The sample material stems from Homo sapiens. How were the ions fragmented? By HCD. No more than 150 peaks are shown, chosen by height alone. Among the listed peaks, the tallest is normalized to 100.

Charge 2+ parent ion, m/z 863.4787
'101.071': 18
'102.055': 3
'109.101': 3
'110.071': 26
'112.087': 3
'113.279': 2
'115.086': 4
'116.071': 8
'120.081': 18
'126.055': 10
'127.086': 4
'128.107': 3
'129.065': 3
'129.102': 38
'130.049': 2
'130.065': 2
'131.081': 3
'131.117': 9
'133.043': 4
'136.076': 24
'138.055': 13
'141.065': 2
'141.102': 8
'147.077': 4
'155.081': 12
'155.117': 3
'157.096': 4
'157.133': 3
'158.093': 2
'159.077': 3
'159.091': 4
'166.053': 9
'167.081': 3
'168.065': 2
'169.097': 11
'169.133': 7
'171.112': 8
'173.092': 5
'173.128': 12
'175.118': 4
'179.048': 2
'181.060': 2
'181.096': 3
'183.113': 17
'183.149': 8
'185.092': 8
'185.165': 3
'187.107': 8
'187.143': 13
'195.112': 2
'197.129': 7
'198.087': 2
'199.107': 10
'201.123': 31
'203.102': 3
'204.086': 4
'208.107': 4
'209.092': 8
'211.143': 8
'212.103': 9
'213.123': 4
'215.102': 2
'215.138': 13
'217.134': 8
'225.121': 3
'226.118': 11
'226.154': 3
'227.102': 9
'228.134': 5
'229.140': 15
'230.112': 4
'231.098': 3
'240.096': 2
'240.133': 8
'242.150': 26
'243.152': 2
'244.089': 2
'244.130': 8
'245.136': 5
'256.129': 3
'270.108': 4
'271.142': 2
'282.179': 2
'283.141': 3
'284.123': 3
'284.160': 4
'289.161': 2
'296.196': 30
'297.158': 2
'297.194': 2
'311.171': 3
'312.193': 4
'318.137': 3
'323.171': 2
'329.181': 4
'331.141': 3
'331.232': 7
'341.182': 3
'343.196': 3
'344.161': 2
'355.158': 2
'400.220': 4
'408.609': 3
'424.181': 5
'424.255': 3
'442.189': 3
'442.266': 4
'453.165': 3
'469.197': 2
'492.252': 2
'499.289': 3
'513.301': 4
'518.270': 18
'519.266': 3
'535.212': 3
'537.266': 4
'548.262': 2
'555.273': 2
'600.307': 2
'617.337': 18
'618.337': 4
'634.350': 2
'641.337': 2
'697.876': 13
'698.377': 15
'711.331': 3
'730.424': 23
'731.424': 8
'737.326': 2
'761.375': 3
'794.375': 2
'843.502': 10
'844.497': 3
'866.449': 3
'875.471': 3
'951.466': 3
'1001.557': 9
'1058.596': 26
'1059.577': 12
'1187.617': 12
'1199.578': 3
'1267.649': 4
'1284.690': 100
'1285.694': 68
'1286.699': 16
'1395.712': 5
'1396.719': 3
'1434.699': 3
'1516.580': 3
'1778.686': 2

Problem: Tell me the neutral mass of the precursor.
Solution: Result 1724.943 Da; calc: (m/z − 1.00728) × 2.

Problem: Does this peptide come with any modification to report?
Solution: Negative.

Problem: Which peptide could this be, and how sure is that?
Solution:
1. VTIQPEGGTIIVTQNR	confident

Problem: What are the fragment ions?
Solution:
immonium Q 101.071
immonium E 102.055
immonium R-NH3 112.087
y1-NH3+ 158.093
a2+ 173.128
y1+ 175.118
b2-H2O+ 183.113
b2+ 201.123
int PEG 284.123
y2+ 289.161
b3-H2O+ 296.196
int VTQ-H2O 311.171
int VTQ 329.181
int TIQ 343.196
int QPE 355.158
b4-H2O+ 424.255
b4+ 442.266
y4+ 518.270
int PEGGTI 555.273
y5-NH3+ 600.307
y5+ 617.337
y5+ 13C 618.337
y13-H2O++ 697.876
y13-H2O++ 13C 698.377
y6+ 730.424
y6+ 13C 731.424
y7+ 843.502
y10+ 1058.596
y12-NH3+ 1267.649
y12+ 1284.690
y12+ 13C 1285.694
y12+ 13C2 1286.699
y13-NH3+ 1395.712
y13-NH3+ 13C 1396.719